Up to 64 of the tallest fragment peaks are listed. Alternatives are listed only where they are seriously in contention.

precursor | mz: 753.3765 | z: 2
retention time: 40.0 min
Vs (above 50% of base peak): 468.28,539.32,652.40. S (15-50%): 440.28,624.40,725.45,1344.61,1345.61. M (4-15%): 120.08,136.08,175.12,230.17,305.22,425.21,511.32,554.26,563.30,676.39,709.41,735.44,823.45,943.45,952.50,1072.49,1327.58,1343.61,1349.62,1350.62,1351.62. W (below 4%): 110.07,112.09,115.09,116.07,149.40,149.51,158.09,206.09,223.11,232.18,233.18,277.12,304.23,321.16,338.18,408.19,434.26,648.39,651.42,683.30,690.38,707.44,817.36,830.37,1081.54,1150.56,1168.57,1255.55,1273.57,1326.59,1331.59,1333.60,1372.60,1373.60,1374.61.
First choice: [TMTpro]-EEIFEESYR
Estimated probability: 99%
Molecular formula: C61[13C]7H101N13[15N]2O23
Matched intensity: 19%
Cleavages seen: 8 of 8
Observed mass: 1504.738 Da
Order not shown by the fragments: none
Annotation:
| m/z | ion |
|---|---|
| 175.12 | y1 |
| 305.22 | cleaved tag |
| 676.39 | b3 |
| 425.21 | y3 |
| 554.26 | y4 |
| 943.45 | y7 |
| 136.08 | imm. Y |
| 563.30 | b2 |
| 120.08 | imm. F |
| 1072.49 | y8 |
| 823.45 | b4 |
| 952.50 | b5 |
| 321.16 | y2-NH3 |
| 158.09 | y1-NH3 |
| 434.26 | b1 |
| 830.37 | y6 |
| 1081.54 | b6 |
| 338.18 | y2 |
| 1150.56 | b7-H2O |
| 683.30 | y5 |
| 408.19 | y3-NH3 |
| 648.39 | a3 |
| 112.09 | imm. R-NH3 |
| 1168.57 | b7 |

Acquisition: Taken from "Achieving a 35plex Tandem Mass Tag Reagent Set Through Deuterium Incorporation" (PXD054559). Sample origin: Homo sapiens. Experimental condition: material: cells. Enzymatic digestion was performed using trypsin. Fragmentation mode: HCD.